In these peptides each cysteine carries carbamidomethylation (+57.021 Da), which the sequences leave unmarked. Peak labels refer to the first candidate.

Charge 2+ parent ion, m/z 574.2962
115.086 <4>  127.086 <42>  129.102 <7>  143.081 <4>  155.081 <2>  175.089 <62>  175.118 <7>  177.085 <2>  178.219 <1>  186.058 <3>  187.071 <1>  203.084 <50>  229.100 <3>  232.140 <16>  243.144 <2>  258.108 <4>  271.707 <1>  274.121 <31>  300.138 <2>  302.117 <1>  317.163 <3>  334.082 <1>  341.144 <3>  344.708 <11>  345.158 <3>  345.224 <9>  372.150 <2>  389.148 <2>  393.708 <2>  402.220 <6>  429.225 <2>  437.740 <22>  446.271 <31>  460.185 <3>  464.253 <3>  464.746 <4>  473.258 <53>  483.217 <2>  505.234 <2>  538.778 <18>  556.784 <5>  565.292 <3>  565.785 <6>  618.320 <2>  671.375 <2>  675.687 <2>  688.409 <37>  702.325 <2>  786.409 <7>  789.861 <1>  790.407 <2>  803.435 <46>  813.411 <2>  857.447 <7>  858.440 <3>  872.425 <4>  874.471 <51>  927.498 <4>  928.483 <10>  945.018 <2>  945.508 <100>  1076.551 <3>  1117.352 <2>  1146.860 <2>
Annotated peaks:
m/z 175.118: y1
m/z 232.140: y2
m/z 345.224: y3
m/z 446.271: y4
m/z 688.409: y6
m/z 344.708: y6^2
m/z 803.435: y7
m/z 402.220: y7^2
m/z 874.471: y8
m/z 437.740: y8^2
m/z 945.508: y9
m/z 473.258: y9^2
m/z 1076.551: y10
m/z 538.778: y10^2
m/z 203.084: b2
m/z 274.121: b3
m/z 345.158: b4
m/z 460.185: b5
m/z 702.325: b7
m/z 671.375: y6-NH3
m/z 786.409: y7-NH3
m/z 393.708: y7-NH3^2
m/z 857.447: y8-NH3
m/z 429.225: y8-NH3^2
m/z 927.498: y9-H2O
m/z 928.483: y9-NH3
m/z 464.253: y9-H2O^2
m/z 464.746: y9-NH3^2
m/z 175.089: a2
m/z 317.163: a4
m/z 565.292: parent-H2O^2
m/z 565.785: parent-NH3^2
m/z 115.086: AA-CO internal
m/z 143.081: AA internal
m/z 187.071: AD internal
m/z 243.144: NK internal
m/z 258.108: AAD internal
m/z 372.150: AADN internal
m/z 389.148: MAAD internal
Proposed peptide: AMAADNKTIGR (prob. 0.99)
Chemical formula: C46H82N16O16S
Mass error: -3.2 ppm
Matched intensity: 87%
Protein: Chaperone protein DnaK (dnaK, A5FGL1)
Position in protein: 440-450
Organism: Flavobacterium johnsoniae
Precursor neutral mass: 1146.578 Da
Stretches of unproven order: N6-K7

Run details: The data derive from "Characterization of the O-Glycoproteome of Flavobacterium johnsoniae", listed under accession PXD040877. The sample is from Flavobacterium johnsoniae UW101. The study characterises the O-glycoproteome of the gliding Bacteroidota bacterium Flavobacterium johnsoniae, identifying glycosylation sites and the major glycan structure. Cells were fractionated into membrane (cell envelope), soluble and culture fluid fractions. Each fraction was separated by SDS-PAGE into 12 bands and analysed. Sample conditions: strain: UW101; extract: SDS-PAGE gel bands, trypsin digest. Proteolysis was carried out with trypsin. Measurements were performed with Orbitrap Fusion Lumos as the instrument.